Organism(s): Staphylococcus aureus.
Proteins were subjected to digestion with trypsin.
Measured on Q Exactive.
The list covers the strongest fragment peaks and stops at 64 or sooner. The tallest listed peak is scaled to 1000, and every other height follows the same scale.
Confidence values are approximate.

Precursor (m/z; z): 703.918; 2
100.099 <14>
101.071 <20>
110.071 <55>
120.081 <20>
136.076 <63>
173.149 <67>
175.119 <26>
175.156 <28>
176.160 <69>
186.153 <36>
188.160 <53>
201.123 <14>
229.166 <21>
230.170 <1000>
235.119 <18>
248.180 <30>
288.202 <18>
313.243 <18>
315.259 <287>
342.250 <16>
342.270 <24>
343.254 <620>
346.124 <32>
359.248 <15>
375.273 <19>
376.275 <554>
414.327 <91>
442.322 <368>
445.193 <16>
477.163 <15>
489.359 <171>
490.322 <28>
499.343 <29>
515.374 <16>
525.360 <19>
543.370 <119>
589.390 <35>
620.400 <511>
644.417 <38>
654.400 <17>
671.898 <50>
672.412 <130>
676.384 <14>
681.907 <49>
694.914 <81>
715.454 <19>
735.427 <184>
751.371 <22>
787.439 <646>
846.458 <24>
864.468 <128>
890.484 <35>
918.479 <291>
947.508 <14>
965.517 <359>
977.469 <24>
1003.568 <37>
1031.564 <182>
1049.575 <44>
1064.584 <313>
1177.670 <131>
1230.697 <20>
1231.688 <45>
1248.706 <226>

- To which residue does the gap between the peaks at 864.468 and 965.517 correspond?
  Taking the difference yields 101.049, in agreement with threonine (T), residue mass 101.048.

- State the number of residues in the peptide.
  Residues: 8.

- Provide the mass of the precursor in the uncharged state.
  1405.821 Da, from (m/z − 1.00728) × 2.

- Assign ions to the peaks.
  201.12 [internal VT]; 230.17 [intact tag]; 315.26 [a1]; 343.25 [b1]; 346.12 [internal TED]; 359.25 [y1-NH3]; 376.28 [y1]; 414.33 [a2]; 442.32 [b2]; 445.19 [internal VTED]; 477.16 [internal TEDM]; 489.36 [y2]; 515.37 [a3]; 525.36 [b3-H2O]; 543.37 [b3]; 620.40 [y3]; 644.42 [a4]; 654.40 [b4-H2O]; 672.41 [b4]; 694.91 [prec-H2O²⁺]; 735.43 [y4]; 787.44 [b5]; 846.46 [y5-H2O]; 864.47 [y5]; 890.48 [a6]; 918.48 [b6]; 947.51 [y6-H2O]; 965.52 [y6]; 1003.57 [a7]; 1031.56 [b7]; 1064.58 [y7]

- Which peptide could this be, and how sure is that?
  [+229.1629]-LVTEDMIK[+229.1629] - firm

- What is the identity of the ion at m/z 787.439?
  Identity of m/z 787.439: b5 - the first 5 residues (LVTED), charge 1+.

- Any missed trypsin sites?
  No site was missed.

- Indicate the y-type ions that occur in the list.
  y1, y2, y3, y4, y5, y6 and y7.

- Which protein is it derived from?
  Alanine dehydrogenase 2 (ald2, Q931P7), residues 248 to 255.